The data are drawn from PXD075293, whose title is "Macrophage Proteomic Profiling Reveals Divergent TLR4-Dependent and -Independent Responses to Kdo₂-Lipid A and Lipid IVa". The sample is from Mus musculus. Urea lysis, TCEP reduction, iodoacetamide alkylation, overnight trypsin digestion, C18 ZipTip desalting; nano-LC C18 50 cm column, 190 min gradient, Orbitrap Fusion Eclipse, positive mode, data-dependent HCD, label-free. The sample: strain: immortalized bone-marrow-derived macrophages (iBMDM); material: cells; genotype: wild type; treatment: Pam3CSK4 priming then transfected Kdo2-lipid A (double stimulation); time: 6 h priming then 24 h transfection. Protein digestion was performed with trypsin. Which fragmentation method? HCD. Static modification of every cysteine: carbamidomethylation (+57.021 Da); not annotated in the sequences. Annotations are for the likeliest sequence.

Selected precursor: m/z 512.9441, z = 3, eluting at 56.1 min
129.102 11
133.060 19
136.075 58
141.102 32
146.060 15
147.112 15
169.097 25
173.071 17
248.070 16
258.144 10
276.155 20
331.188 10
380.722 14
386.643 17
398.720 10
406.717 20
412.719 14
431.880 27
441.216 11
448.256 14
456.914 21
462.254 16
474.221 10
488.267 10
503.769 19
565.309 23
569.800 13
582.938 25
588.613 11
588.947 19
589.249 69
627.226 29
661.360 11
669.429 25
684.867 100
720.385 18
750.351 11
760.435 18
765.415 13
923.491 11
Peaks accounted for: 129.102 is y(1)-H2O; 136.075 is imm(Y); 141.102 is a(2); 147.112 is y(1); 169.097 is b(2); 258.144 is y(2)-NH3; 456.914 is y(11)^3; 684.867 is y(11)^2; 720.385 is y(12)^2; 765.415 is y(6)
First choice: PAPLQHQVDIYQK (0.80)
Precursor neutral mass: 1535.810 Da